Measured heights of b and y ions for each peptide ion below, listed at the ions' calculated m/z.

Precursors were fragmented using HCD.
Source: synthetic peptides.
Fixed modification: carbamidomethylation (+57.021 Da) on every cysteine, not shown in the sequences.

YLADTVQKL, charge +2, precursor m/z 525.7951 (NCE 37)
(132.102 10%) = y1
(260.197 100%) = y2
(277.155 81%) = b2
(348.192 8%) = b3
(388.255 44%) = y3
(463.219 4%) = b4
(487.324 17%) = y4
(564.266 3%) = b5
(588.372 31%) = y5
(703.398 22%) = y6
(774.436 86%) = y7
(887.520 18%) = y8

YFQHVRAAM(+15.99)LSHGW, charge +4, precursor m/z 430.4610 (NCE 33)
(205.097 80%) = y1
(262.119 100%) = y2
(301.493 2%) = b7^3+
(311.139 17%) = b2
(325.172 14%) = b8^3+
(374.183 7%) = b9^3+
(399.178 71%) = y3
(416.217 21%) = b6^2+
(427.549 34%) = y11^3+
(439.198 7%) = b3
(451.735 33%) = b7^2+
(470.235 17%) = y12^3+
(486.210 45%) = y4
(486.575 7%) = b12^3+
(487.254 66%) = b8^2+
(519.258 24%) = y13^3+
(522.756 22%) = y9^2+
(560.771 24%) = b9^2+
(572.290 38%) = y10^2+
(576.257 3%) = b4
(599.294 21%) = y5
(617.313 5%) = b10^2+
(640.819 72%) = y11^2+
(675.325 2%) = b5
(704.849 8%) = y12^2+

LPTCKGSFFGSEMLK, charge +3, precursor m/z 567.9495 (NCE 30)
(147.113 27%) = y1
(211.144 14%) = b2
(260.197 22%) = y2
(391.237 11%) = y3
(406.205 7%) = y7^2+
(446.223 1%) = b8^2+
(519.758 1%) = b9^2+
(520.280 7%) = y4
(548.268 1%) = b10^2+
(607.312 11%) = y5
(615.813 14%) = y11^2+
(656.306 5%) = b12^2+
(664.333 75%) = y6
(695.828 29%) = y12^2+
(746.352 70%) = y13^2+
(778.368 7%) = b14^2+
(794.879 100%) = y14^2+
(811.402 34%) = y7
(891.439 5%) = b8
(958.470 8%) = y8
(1045.502 3%) = y9
(1102.524 26%) = y10
(1230.619 7%) = y11

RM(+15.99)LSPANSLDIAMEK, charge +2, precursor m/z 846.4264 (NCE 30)
(147.113 75%) = y1
(276.155 50%) = y2
(407.196 50%) = y3
(478.233 50%) = y4
(551.271 75%) = b10^2+
(591.317 50%) = y5
(607.814 25%) = b11^2+
(1101.536 100%) = b10

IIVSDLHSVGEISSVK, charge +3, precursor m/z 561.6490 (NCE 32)
(147.113 16%) = y1
(227.175 27%) = b2
(246.181 2%) = y2
(333.213 4%) = y3
(420.245 9%) = y4
(521.780 22%) = y10^2+
(533.329 2%) = y5
(578.322 19%) = y11^2+
(635.836 5%) = y12^2+
(679.352 37%) = y13^2+
(719.393 21%) = y7
(728.886 100%) = y14^2+
(785.428 29%) = y15^2+
(818.462 10%) = y8
(905.494 40%) = y9
(1042.553 17%) = y10

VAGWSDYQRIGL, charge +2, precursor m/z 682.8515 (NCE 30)
(132.102 9%) = y1
(171.113 36%) = b2
(189.123 6%) = y2
(228.134 18%) = b3
(302.207 3%) = y3
(375.219 2%) = y6^2+
(414.214 7%) = b4
(458.309 16%) = y4
(501.246 3%) = b5
(532.251 6%) = b9^2+
(569.288 4%) = y9^2+
(586.367 16%) = y5
(588.793 3%) = b10^2+
(616.273 1%) = b6
(749.430 32%) = y6
(864.457 32%) = y7
(951.489 100%) = y8
(1063.496 5%) = b9
(1137.569 9%) = y9
(1176.580 1%) = b10
(1194.590 41%) = y10
(1265.627 11%) = y11